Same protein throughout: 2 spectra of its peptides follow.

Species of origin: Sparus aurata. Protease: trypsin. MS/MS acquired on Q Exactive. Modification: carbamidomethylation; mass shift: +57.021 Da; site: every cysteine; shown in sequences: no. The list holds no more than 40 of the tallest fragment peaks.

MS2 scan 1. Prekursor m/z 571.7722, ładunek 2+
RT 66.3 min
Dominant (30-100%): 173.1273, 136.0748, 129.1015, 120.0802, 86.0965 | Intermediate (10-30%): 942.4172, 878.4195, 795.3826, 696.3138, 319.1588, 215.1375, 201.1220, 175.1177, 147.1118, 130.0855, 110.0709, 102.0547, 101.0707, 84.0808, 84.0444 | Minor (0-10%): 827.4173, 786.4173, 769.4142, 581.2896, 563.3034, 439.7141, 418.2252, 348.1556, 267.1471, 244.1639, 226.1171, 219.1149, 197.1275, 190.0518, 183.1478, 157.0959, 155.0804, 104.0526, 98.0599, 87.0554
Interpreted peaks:
  147.1118 y(1)
  319.1588 y(3)
  418.2252 y(4)
  581.2896 y(5)
  696.3138 y(6)
  795.3826 y(7)
  942.4172 y(8)
  201.1220 b(2)
  348.1556 b(3)
  129.1015 y(1)-H2O
  130.0855 y(1)-NH3
  878.4195 y(8)-CH4SO
  173.1273 a(2)
  157.0959 internal-VG
  84.0808 imm K-NH3
  86.0965 imm L/I
  104.0526 imm M
  136.0748 imm Y
Match: SIM[+15.9949]VDYVGDK
P(correct): 99%

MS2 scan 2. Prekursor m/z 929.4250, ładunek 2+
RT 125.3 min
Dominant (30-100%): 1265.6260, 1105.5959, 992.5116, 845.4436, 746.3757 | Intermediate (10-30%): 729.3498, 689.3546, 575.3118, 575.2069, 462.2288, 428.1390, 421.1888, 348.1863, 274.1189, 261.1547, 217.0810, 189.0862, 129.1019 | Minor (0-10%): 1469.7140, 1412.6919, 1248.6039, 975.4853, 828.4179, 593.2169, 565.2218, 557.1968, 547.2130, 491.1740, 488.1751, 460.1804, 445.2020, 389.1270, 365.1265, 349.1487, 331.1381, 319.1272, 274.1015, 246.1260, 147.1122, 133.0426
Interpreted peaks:
  147.1122 y(1)
  261.1547 y(2)
  348.1863 y(3)
  462.2288 y(4)
  575.3118 y(5)
  689.3546 y(6)
  746.3757 y(7)
  845.4436 y(8)
  992.5116 y(9)
  1105.5959 y(10)
  1265.6260 y(11)
  1412.6919 y(12)
  1469.7140 y(13)
  217.0810 b(2)
  274.1015 b(3)
  389.1270 b(4)
  593.2169 b(6)
  129.1019 y(1)-H2O
  445.2020 y(4)-NH3
  729.3498 y(7)-NH3
  828.4179 y(8)-NH3
  975.4853 y(9)-NH3
  1248.6039 y(11)-NH3
  428.1390 b(5)-H2O
  575.2069 b(6)-H2O
  189.0862 a(2)
  565.2218 a(6)
  246.1260 internal-CL-CO
  274.1189 internal-CL
  365.1265 internal-GFC
  421.1888 internal-FCL
  133.0426 imm C(cam)
Match: SEGDGFCLFVGNLNSNK
P(correct): 99%

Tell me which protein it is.
Nucleolin (ncl, A0A671Z3U5).

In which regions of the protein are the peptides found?
SEGDGFCLFVGNLNSNK (263-279), SIMVDYVGDK (424-433).

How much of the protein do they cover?
27 of 694 residues (4%).